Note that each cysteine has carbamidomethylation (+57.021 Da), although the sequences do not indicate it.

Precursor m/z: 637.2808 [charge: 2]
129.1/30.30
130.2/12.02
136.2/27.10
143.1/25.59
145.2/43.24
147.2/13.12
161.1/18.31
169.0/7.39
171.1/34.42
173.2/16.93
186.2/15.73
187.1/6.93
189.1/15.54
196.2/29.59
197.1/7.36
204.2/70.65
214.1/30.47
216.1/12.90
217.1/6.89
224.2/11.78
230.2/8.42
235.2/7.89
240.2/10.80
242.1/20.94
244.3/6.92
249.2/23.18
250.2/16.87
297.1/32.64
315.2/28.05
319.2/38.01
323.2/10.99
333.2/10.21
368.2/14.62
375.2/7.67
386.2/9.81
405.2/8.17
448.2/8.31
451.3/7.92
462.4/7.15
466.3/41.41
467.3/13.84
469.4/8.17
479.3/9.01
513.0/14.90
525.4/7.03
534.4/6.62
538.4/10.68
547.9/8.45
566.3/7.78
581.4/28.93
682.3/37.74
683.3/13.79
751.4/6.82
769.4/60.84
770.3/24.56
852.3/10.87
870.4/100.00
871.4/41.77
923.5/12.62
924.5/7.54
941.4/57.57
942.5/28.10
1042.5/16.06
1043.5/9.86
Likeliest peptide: GSTTGTSTDFDGK
Chance of being right: 0.99
Close rivals: n/a
Modifications: none
Calculated mass: 1272.5470 Da
Precursor mass error: +0.0 ppm
Share of listed intensity explained: 47%
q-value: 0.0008
Protein match: TonB-dependent outer membrane receptor (NU08_1726, A0A444W176)
Location: 43-55
Matched peaks: y1+ = 147.2, y2+ = 204.2, y3+ = 319.2, y4+ = 466.3, y5+ = 581.4, y6+ = 682.3, y7+ = 769.4, y8+ = 870.4, b2+ = 145.2, y1-H2O+ = 129.1, y2-H2O+ = 186.2, y7-H2O+ = 751.4, b5-H2O+ = 386.2, a11+ = 1042.5, y4+ iso1 = 467.3, y6+ iso1 = 683.3, y7+ iso1 = 770.3, y8+ iso1 = 871.4

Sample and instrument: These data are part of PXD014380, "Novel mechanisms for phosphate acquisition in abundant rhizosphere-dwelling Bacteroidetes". The material is from Flavobacterium sp. 316. The study asks how rhizosphere Flavobacterium acquire phosphorus. The model strain Flavobacterium johnsoniae DSM2064 was grown in triplicate cultures in minimal medium with replete or deplete phosphate, and proteins were analysed by label-free shotgun proteomics. The sample: strain: DSM2064 (UW101); treatment: phosphate replete; dose: 1.4 mM KH2PO4; medium: Minimal A medium with glucose. The protease used was trypsin. The experiment used Orbitrap Fusion ETD as its mass spectrometer. MS2 resolution: low (0.5 m/z tolerance).